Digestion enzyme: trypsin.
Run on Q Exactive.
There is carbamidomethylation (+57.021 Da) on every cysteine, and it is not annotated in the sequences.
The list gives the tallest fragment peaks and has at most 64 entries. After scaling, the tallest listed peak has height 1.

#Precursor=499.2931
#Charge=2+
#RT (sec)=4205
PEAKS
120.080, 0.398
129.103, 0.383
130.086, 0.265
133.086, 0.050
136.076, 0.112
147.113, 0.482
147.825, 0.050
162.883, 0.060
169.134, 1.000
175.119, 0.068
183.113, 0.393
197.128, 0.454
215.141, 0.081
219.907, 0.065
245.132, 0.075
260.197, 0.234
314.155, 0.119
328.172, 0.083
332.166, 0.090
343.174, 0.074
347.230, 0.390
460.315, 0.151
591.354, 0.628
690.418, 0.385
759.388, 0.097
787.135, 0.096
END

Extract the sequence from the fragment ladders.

The neutral mass of the precursor (m/z 499.2931, 2+) is 996.572 Da.

The y series is read from the C-terminus and starts from water plus a proton (19.018):
y1 147.113: +128.095 = K
y2 260.197: +113.084 = L/I
y3 347.230: +87.033 = S
y4 460.315: +113.085 = L/I
y5 591.354: +131.039 = M
y6 690.418: +99.064 = V
How far from the last y ion to MH+? 307.16 = a gap of unknown composition

Sequence with mass gaps: <307.16>VMLSLK. L is written for L/I.

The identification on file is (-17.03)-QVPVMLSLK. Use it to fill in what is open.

(-17.03)-QVP accounts for the 307.16 gap (calc. 307.153).
Its calculated mass is 996.568 Da, and the precursor gives 996.572.

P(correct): 99%
Fragment ions:
mz,ion
129.103,y1-H2O
130.086,y1-NH3
147.113,y1
169.134,internal VP-CO
183.113,a2
197.128,internal VP
245.132,internal ML
260.197,y2
314.155,internal MLS-H2O
328.172,internal PVM
332.166,internal MLS
347.230,y3
460.315,y4
591.354,y5
690.418,y6